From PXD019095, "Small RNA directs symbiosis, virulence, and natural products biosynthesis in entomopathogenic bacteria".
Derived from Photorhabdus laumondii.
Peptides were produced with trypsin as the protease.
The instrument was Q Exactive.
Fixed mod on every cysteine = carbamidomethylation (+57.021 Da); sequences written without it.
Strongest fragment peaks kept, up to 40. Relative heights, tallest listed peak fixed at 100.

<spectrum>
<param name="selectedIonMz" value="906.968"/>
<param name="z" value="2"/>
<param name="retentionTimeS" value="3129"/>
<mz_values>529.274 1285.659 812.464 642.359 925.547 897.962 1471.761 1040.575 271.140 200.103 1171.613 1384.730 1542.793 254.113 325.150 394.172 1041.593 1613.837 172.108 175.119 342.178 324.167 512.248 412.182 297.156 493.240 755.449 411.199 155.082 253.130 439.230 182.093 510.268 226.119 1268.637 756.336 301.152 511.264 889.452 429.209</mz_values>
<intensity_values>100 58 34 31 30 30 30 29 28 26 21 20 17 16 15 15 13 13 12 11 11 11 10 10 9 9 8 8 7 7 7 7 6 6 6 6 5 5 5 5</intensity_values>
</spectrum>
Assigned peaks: 529.27 -> y4, 1285.66 -> y11, 812.46 -> y7, 642.36 -> y5, 925.55 -> y8, 897.96 -> p-H2O++, 1471.76 -> y13, 1040.58 -> y9, 271.14 -> b3, 200.10 -> b2, 1384.73 -> y12, 1542.79 -> y14, 254.11 -> b3-NH3, 325.15 -> b4-NH3, 1041.59 -> y9 isotope, 1613.84 -> y15, 172.11 -> a2, 175.12 -> y1, 342.18 -> b4, 324.17 -> b4-H2O, 512.25 -> y4-NH3, 412.18 -> b5-NH3, 755.45 -> y6, 411.20 -> b5-H2O, 253.13 -> b3-H2O, 182.09 -> b2-H2O, 510.27 -> b6-H2O, 226.12 -> internal PQ, 1268.64 -> y11-NH3, 756.34 -> b8-NH3, 301.15 -> internal SVN, 511.26 -> y4-H2O, 429.21 -> b5
Candidate sequences:
1. QAAASVNMDLGLLPQER - 99%
Modifications: none
Molecular formula: C76H129N23O26S
Share of listed intensity explained: 89%
Backbone bonds with an ion: 12 of 16
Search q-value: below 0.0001
Organism: Photorhabdus laumondii